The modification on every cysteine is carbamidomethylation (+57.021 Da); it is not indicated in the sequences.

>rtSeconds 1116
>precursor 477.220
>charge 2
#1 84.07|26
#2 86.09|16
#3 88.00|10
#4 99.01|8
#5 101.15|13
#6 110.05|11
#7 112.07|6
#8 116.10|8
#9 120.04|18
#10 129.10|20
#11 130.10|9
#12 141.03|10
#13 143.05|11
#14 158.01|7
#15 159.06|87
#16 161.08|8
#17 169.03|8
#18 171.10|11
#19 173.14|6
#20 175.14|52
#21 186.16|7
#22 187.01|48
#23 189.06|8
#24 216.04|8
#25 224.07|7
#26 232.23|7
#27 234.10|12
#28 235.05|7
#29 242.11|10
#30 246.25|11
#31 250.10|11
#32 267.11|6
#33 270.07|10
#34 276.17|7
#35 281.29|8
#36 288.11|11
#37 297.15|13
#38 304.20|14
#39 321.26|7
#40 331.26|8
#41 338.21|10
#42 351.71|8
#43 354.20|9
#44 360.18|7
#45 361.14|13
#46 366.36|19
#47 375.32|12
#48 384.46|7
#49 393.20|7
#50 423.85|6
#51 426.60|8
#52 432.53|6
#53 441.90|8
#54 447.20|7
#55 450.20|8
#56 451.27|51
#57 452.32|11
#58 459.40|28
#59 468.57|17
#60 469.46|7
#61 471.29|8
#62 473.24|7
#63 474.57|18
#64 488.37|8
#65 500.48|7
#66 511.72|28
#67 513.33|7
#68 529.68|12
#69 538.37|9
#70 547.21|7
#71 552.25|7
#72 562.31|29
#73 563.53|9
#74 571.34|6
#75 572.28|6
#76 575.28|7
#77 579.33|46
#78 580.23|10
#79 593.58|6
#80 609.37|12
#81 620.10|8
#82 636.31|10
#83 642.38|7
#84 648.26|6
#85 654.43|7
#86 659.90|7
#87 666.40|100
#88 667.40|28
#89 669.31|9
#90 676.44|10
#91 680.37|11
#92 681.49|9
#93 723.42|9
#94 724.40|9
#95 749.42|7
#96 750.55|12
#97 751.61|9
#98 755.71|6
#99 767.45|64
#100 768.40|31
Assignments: 88.00 is a1, 120.04 is Imm-F, 159.06 is a2, 169.03 is b2-18, 175.14 is y1, 187.01 is b2, 270.07 is b3-18, 288.11 is b3, 304.20 is y2, 451.27 is y3, 452.32 is y3 isotope, 562.31 is y4-17, 579.33 is y4, 580.23 is y4 isotope, 648.26 is y5-18, 666.40 is y5, 667.40 is y5 isotope, 749.42 is y6-18, 767.45 is y6, 768.40 is y6 isotope
Candidate peptides:
* DATSQFER: 0.99
PTMs: none; Calculated monoisotopic mass: 952.4250 Da; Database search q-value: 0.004; Source protein: Uncharacterized protein (TGME49_229640, S8F075); Species: Toxoplasma gondii

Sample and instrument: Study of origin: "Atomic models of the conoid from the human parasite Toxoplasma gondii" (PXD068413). Source species: Toxoplasma gondii. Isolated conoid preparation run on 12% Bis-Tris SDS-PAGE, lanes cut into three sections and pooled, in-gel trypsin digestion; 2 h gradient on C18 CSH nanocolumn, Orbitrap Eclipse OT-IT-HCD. Proteins were cut into peptides with trypsin. Instrument for these spectra: Orbitrap Eclipse. Expect fragment mass errors of up to 0.5 m/z.